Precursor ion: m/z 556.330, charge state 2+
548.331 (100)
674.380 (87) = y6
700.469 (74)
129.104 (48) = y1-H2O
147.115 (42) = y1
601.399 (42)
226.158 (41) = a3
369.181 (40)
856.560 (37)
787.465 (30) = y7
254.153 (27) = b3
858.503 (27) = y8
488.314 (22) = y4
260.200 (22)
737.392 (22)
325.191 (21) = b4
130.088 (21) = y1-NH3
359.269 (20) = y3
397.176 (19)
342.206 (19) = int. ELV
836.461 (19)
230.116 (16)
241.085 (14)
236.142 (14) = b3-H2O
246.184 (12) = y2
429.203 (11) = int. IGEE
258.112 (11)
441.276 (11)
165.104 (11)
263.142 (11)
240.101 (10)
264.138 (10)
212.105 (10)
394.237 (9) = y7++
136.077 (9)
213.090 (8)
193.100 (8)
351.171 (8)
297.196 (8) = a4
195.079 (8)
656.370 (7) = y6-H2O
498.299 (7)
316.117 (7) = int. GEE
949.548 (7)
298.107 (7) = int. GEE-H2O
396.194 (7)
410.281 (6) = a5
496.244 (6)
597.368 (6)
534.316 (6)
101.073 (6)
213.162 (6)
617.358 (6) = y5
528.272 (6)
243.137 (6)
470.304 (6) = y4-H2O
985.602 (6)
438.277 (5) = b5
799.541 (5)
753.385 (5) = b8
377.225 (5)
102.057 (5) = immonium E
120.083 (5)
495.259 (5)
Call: GT[Dehydrated]LAIGEELVK
Confidence in the match: 85%
Other candidates: none in contention
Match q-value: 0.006; Measured neutral mass: 1110.645 Da

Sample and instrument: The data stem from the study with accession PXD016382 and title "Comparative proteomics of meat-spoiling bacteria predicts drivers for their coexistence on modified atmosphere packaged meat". Sample conditions: material: bacterial cells; medium: meat simulation medium; time: exponential growth phase. The enzyme used for digestion was trypsin. Instrument: Q Exactive HF-X, HCD.